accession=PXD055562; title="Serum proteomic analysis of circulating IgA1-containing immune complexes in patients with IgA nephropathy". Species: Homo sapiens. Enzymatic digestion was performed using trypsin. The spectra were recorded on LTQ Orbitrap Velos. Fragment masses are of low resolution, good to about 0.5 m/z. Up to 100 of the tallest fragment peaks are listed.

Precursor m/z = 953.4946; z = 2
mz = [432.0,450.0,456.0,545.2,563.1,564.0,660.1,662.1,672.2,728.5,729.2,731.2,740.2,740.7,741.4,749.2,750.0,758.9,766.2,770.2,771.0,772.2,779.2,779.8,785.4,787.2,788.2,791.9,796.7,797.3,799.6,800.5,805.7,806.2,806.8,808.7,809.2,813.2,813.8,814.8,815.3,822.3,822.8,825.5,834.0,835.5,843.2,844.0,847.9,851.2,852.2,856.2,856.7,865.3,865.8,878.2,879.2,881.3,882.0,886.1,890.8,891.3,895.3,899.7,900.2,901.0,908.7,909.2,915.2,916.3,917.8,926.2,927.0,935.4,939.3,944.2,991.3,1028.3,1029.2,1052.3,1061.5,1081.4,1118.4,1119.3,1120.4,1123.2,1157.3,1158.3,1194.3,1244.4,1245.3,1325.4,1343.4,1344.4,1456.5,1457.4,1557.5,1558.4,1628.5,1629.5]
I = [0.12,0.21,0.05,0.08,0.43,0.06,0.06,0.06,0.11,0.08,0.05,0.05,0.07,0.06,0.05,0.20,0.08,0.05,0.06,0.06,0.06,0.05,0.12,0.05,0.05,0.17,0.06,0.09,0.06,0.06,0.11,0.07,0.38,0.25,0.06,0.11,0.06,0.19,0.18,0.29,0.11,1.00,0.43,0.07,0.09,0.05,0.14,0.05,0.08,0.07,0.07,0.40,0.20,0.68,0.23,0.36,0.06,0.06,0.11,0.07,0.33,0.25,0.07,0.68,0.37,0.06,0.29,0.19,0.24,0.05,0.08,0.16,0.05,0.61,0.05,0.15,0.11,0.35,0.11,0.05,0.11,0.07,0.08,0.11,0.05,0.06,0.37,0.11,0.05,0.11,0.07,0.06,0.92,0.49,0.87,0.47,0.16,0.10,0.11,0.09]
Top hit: FDPAKLDQIESVITATSA
ID confidence: high, 99%
Monoisotopic mass: 1904.9731 Da
Precursor mass error: +0.8 ppm
Neutral mass: 1904.975 Da
Residues the ladder does not order: F1-D2, P3-L6, S17-A18
Marked peaks: y5-H2O = 432.0 | y5 = 450.0 | y6 = 563.1 | y6 isotope = 564.0 | y7 = 662.1 | b6 = 672.2 | y8-H2O = 731.2 | y8 = 749.2 | y8 isotope = 750.0 | b7-NH3 = 770.2 | b14^2 = 779.2 | b7 = 787.2 | b7 isotope = 788.2 | y16-H2O^2 = 813.2 | b15^2 = 814.8 | y16^2 = 822.3 | b16^2 = 865.3 | y9 = 878.2 | y9 isotope = 879.2 | b8 = 915.2 | b8 isotope = 916.3 | precursor-H2O^2 = 944.2 | y10 = 991.3 | b9 = 1028.3 | b9 isotope = 1029.2 | y11 = 1119.3 | y11 isotope = 1120.4 | b10 = 1157.3 | b10 isotope = 1158.3 | b11 = 1244.4 | b11 isotope = 1245.3 | b12-H2O = 1325.4 | b12 = 1343.4 | b12 isotope = 1344.4 | b13 = 1456.5 | b13 isotope = 1457.4 | b14 = 1557.5 | b14 isotope = 1558.4 | b15 = 1628.5 | b15 isotope = 1629.5